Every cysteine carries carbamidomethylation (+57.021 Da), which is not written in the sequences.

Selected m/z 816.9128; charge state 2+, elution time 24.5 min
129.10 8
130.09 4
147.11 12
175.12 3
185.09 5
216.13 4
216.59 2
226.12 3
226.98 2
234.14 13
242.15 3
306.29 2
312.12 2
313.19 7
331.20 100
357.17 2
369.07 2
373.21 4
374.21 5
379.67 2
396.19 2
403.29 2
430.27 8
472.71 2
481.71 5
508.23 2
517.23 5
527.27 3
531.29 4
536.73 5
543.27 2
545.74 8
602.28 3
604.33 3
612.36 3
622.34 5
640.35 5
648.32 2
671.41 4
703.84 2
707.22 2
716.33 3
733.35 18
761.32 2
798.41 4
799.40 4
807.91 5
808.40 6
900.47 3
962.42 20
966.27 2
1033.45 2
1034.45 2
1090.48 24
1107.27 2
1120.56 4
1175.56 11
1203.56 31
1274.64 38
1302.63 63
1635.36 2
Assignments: y1+ = 147.11, y2+ = 234.14, y3+ = 331.20, y4+ = 430.27, y7+ = 671.41, y10+ = 900.47, b5+ = 531.29, b7+ = 733.35, b10+ = 962.42, b10++ = 481.71, b11+ = 1033.45, b11++ = 517.23, b12+ = 1090.48, b12++ = 545.74, b13+ = 1203.56, b13++ = 602.28, b14+ = 1302.63, y1-H2O+ = 129.10, y1-NH3+ = 130.09, y2-H2O+ = 216.13, y3-H2O+ = 313.19, b10-H2O++ = 472.71, b11-H2O++ = 508.23, b12-H2O++ = 536.73, a13+ = 1175.56, a14+ = 1274.64, precursor-H2O++ = 807.91, precursor-NH3++ = 808.40, internal-PS = 185.09, internal-AGL = 242.15, b11+ iso1 = 1034.45
Best hit: RSSSLSDGGDAGLVPSK
Conf.: confident
Modifications: none | Chemical formula: C66H113N21O27 | Theoretical neutral mass: 1631.8115 Da | Error: -0.3 ppm | Cleavages seen: 9 of 16 | Precursor neutral mass: 1631.811 Da | Order taken from the database: R1-L5, S6-D7, G8-D10

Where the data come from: Sample details: run type: standard. Fragmented using HCD. Sample: chemically synthesised peptides.